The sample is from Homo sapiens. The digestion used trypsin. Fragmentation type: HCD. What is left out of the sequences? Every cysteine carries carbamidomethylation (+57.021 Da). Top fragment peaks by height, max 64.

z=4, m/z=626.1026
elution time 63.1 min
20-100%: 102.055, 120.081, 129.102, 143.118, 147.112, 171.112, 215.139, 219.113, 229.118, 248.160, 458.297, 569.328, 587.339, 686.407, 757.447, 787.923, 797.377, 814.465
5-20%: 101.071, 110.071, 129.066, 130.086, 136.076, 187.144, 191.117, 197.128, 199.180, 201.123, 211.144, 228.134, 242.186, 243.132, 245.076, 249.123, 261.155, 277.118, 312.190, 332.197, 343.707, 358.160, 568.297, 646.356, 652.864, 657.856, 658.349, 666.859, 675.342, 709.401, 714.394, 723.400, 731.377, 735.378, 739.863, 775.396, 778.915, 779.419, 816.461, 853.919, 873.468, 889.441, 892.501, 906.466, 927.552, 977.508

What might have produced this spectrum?
FALKGEENKTTLLELGAVEPLTK
Confidence: high

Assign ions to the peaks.
m/z 147.112: y1
m/z 248.160: y2
m/z 458.297: y4
m/z 587.339: y5
m/z 686.407: y6
m/z 343.707: y6^2+
m/z 757.447: y7
m/z 814.465: y8
m/z 927.552: y9
m/z 219.113: b2
m/z 332.197: b3
m/z 646.356: b6
m/z 775.396: b7
m/z 889.441: b8
m/z 666.859: b12^2+
m/z 723.400: b13^2+
m/z 787.923: b14^2+
m/z 129.102: y1-18
m/z 130.086: y1-17
m/z 569.328: y5-18
m/z 657.856: b12-18^2+
m/z 658.349: b12-17^2+
m/z 778.915: b14-18^2+
m/z 191.117: a2
m/z 101.071: internal-GA-28
m/z 129.066: internal-GA
m/z 143.118: internal-LG-28
m/z 171.112: internal-LG
m/z 187.144: internal-TL-28
m/z 197.128: internal-TL-18
m/z 201.123: internal-VE-28
m/z 211.144: internal-PL
m/z 215.139: internal-TL
m/z 228.134: internal-GAV
m/z 229.118: internal-VE
m/z 242.186: internal-LK
m/z 243.132: internal-LE
m/z 312.190: internal-PLT
m/z 102.055: imm. E
m/z 120.081: imm. F
m/z 779.419: b14-18^2+ iso1

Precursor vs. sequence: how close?
With a calculated m/z of 626.1020, the error comes to +1.0 ppm.